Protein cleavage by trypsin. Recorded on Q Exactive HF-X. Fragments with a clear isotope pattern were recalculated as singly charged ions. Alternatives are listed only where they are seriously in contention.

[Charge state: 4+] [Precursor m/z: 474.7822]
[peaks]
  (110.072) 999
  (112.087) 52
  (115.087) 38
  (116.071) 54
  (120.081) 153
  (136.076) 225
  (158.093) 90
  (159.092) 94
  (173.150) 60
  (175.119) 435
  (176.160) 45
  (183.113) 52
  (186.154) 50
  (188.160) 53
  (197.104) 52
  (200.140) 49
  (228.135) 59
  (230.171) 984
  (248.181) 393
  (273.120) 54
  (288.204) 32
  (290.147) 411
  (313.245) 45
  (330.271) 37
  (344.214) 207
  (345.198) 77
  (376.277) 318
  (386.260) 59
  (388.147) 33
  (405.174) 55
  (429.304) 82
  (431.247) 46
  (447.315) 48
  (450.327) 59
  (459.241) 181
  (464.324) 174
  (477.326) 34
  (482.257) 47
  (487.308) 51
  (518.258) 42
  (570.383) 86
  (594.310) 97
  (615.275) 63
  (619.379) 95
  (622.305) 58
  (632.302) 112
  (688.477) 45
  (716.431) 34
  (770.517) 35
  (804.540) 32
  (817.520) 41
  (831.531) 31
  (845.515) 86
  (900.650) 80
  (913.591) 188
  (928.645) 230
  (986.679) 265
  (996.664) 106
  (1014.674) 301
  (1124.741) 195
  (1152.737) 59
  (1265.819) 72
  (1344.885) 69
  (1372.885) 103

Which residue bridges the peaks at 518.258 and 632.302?
The peaks are 114.044 apart, matching asparagine (N) with residue mass 114.043.

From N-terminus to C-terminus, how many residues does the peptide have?
The peptide has 12 residues.

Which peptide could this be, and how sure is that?
[TMT6plex]-NLLK[TMT6plex]SHLNLDDR [secure, 99%]

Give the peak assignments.
110.07 Imm-H | 112.09 Imm-R-NH3 | 158.09 y1-NH3 | 175.12 y1 | 230.17 tag ion | 273.12 y2-NH3 | 290.15 y2 | 344.21 b1 | 388.15 y3-NH3 | 405.17 y3 | 429.30 a2 | 464.32 b4(2+) | 518.26 y4 | 570.38 b3 | 615.28 y5-NH3 | 632.30 y5 | 986.68 a5 | 996.66 b5-H2O | 1014.67 b5